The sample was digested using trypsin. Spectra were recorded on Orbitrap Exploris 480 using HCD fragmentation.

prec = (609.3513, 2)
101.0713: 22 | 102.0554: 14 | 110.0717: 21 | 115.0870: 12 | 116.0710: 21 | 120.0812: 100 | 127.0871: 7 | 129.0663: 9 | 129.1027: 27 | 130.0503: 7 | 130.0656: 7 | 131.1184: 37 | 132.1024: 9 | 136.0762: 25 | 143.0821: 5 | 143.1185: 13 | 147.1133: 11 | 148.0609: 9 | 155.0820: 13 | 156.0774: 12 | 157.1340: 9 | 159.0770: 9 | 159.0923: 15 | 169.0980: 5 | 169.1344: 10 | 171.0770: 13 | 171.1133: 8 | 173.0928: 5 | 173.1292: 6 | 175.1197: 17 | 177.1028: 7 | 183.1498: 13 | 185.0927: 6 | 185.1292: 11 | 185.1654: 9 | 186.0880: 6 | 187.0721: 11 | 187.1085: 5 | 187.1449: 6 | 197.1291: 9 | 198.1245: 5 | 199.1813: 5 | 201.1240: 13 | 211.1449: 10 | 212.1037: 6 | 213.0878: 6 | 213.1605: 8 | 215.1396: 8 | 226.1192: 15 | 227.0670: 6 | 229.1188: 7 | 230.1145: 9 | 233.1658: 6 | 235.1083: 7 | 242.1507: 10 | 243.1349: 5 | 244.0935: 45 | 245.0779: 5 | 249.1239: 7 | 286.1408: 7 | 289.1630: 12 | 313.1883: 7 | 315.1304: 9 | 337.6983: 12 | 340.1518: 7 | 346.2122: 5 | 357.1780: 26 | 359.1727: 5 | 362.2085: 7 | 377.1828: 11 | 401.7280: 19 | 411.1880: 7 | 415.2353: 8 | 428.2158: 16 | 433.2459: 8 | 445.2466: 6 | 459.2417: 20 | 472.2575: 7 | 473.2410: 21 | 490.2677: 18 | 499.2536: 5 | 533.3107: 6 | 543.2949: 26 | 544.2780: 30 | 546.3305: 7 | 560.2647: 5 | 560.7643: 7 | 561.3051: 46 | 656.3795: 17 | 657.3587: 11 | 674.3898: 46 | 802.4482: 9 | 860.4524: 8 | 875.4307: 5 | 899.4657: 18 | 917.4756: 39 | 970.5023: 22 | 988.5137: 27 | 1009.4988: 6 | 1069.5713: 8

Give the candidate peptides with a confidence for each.
QTFLALQNAVL
Conf.: confident
Other contenders: none close

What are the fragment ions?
{"132.10": "y1", "230.11": "b2", "377.18": "b3", "490.27": "b4", "561.31": "b5", "674.39": "b6", "802.45": "b7", "213.16": "y2-H2O", "212.10": "b2-H2O", "213.09": "b2-NH3", "359.17": "b3-H2O", "472.26": "b4-H2O", "473.24": "b4-NH3", "543.29": "b5-H2O", "544.28": "b5-NH3", "656.38": "b6-H2O", "657.36": "b6-NH3", "899.47": "b8-NH3", "970.50": "b9-NH3", "1069.57": "b10-NH3", "101.07": "a1", "533.31": "a5", "313.19": "internal ALQ", "362.21": "internal TFL", "433.25": "internal TFLA", "120.08": "imm(F)"}

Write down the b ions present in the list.
b2, b3, b4, b5, b6 and b7.

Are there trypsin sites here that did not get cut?
Count: 0.

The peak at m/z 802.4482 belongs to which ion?
Assignment for m/z 802.4482: b7, i.e. the first 7 residues (QTFLALQ), charge 1+.

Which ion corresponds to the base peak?
The ion observed at m/z 120.0812 is imm(F). It represents the immonium ion of phenylalanine.